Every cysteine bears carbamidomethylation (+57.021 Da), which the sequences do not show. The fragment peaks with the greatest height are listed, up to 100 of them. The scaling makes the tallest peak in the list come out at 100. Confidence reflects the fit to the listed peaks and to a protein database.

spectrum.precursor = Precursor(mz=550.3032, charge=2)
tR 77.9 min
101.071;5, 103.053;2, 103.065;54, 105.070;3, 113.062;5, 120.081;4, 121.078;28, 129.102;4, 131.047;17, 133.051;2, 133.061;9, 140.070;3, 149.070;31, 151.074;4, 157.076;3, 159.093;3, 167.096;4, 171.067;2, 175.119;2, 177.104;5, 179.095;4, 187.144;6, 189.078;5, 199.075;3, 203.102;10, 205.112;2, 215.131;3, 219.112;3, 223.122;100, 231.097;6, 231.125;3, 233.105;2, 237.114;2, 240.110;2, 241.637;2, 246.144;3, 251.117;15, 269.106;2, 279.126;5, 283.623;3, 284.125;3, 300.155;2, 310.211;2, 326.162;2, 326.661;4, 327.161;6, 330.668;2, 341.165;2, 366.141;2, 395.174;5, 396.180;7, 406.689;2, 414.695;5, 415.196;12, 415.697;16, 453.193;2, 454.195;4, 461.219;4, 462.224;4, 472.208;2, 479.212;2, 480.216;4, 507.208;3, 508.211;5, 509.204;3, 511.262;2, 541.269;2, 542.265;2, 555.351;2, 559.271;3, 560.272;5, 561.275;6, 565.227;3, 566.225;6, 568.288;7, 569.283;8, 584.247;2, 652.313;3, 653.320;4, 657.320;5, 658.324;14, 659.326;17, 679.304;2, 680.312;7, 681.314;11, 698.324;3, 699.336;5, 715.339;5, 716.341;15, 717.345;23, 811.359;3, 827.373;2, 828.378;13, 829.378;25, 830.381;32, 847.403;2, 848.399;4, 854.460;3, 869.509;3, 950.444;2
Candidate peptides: no reliable match
Precursor neutral mass: 1098.592 Da

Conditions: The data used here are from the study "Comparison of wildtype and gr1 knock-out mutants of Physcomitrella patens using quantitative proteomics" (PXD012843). The specimen is from Physcomitrium patens. Experimental condition: material: protonema; treatment: high light; time: 1 h; mixed genotypes: wild type background (plastid roGFP2 sensor line) and gr1 knockout. The peptides come from proteins digested with trypsin. Note that the data were acquired on Q Exactive with HCD fragmentation.